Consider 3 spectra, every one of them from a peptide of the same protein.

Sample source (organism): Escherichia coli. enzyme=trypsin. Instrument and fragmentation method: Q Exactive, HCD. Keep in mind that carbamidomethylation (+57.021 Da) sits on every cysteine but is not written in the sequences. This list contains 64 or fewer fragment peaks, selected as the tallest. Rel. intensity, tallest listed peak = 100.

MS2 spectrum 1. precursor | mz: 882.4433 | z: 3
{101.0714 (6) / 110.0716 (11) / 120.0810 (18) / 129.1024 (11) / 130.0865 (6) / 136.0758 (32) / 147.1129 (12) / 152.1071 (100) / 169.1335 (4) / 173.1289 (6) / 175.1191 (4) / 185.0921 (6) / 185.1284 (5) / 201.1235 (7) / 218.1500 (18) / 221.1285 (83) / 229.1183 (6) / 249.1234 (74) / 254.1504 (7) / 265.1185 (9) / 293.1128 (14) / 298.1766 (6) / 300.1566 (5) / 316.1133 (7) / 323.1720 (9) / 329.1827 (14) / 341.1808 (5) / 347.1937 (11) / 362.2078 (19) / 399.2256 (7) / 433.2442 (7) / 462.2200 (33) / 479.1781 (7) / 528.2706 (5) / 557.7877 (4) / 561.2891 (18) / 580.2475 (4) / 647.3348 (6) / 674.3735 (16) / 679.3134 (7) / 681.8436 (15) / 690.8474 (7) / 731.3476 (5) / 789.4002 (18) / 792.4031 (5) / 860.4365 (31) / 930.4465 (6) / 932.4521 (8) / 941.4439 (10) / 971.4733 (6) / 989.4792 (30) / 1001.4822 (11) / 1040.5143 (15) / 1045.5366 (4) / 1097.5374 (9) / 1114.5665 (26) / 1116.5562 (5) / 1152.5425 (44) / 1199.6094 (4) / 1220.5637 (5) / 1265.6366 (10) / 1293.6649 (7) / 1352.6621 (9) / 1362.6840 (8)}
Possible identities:
  TFIAAQGHDVGK(cr)SLYEADLVDEAK, probability 0.90
Peak labels:
101.07 immonium Q
110.07 immonium H
120.08 immonium F
129.10 y1-H2O
130.09 y1-NH3
136.08 immonium Y
147.11 y1
185.13 int. IA
201.12 y2-NH3
218.15 y2
221.13 a2
229.12 int. DL
249.12 b2
254.15 int. GK(cr)
265.12 int. YE-CO
293.11 int. YE
300.16 int. ADL
316.11 int. EAD
323.17 int. GK(cr)S-H2O
329.18 y3-H2O
341.18 int. GK(cr)S
347.19 y3
362.21 b3
399.23 int. ADLV
433.24 b4
462.22 y4
479.18 int. YEAD
561.29 y5
647.33 b12(2+)
674.37 y6
681.84 b13-H2O(2+)
690.85 b13(2+)
789.40 y7
860.44 y8
941.44 b9
971.47 y9-H2O
989.48 y9
1040.51 b10
1097.54 b11
1152.54 y10
1265.64 y11
1293.66 b12
1352.66 y12
1362.68 b13-H2O

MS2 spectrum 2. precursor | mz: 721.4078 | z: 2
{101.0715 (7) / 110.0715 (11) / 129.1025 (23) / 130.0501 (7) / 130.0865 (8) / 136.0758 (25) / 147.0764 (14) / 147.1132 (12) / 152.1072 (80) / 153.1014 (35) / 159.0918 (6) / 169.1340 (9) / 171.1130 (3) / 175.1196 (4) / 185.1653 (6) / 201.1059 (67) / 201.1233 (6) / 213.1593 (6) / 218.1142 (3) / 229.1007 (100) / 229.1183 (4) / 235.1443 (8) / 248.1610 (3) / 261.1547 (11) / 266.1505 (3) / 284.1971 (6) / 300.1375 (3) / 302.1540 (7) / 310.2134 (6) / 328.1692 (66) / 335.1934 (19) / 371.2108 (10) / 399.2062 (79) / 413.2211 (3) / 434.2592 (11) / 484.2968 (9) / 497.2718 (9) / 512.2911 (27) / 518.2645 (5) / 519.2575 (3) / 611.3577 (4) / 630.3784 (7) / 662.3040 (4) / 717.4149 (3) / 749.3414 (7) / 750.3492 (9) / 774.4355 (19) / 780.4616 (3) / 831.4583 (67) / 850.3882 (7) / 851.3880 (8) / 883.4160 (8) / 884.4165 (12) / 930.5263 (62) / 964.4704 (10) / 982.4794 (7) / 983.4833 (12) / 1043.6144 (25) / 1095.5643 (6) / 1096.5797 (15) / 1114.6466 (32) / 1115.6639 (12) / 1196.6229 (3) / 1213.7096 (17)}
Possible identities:
  PMVAIVGGSK(cr)VSTK, probability 0.90
Peak labels:
129.10 y1-H2O
130.09 y1-NH3
147.11 y1
171.11 int. VA
185.17 int. IV-CO
201.11 a2
213.16 int. IV
229.10 b2
248.16 y2
284.20 int. VAI
302.15 int. MVA
328.17 b3
335.19 y3
371.21 a4
399.21 b4
434.26 y4
484.30 a5
512.29 b5
611.36 b6
630.38 y5
717.41 y6
774.44 y7
831.46 y8
930.53 y9
1043.61 y10
1114.65 y11
1213.71 y12

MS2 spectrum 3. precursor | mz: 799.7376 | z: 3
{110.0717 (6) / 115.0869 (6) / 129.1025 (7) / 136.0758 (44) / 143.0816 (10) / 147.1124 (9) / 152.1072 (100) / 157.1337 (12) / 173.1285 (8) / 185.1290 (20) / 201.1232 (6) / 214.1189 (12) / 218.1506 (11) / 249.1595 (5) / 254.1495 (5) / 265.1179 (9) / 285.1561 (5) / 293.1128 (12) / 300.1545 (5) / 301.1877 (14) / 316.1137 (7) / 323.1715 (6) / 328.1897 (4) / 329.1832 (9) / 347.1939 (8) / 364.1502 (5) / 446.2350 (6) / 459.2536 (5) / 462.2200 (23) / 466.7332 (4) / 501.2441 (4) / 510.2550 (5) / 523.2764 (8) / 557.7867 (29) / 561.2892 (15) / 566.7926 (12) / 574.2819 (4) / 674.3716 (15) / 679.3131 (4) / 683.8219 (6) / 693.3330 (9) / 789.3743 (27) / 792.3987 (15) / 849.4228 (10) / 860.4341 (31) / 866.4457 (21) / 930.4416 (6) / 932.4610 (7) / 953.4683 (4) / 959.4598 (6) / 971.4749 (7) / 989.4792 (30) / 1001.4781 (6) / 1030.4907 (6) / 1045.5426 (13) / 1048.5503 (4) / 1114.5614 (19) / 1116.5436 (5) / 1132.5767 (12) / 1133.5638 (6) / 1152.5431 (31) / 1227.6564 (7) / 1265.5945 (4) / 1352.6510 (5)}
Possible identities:
  IAAQGHDVGK(cr)SLYEADLVDEAK, probability 0.90
Peak labels:
110.07 immonium H
115.09 int. AA-CO
129.10 y1-H2O
136.08 immonium Y
143.08 int. AA
147.11 y1
157.13 a2
185.13 b2
201.12 y2-NH3
218.15 y2
254.15 int. GK(cr)
265.12 int. YE-CO
293.11 int. YE
300.15 int. ADL
316.11 int. EAD
328.19 int. DLV
329.18 y3-H2O
347.19 y3
364.15 int. YEA
462.22 y4
523.28 b10(2+)
557.79 b11-H2O(2+)
561.29 y5
566.79 b11(2+)
674.37 y6
693.33 b7
792.40 b8
849.42 b9
860.43 y8
971.47 y9-H2O
989.48 y9
1045.54 b10
1114.56 b11-H2O
1132.58 b11
1133.56 y21-H2O(2+)
1152.54 y10
1227.66 b12-H2O
1352.65 y12

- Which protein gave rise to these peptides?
  Phosphoglycerate kinase (pgk, Q8XD03).

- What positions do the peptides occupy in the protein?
  PMVAIVGGSKVSTK (184-197), TFIAAQGHDVGKSLYEADLVDEAK (220-243), IAAQGHDVGKSLYEADLVDEAK (222-243).

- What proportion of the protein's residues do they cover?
  Coverage by residue: 38 of 387 (10%).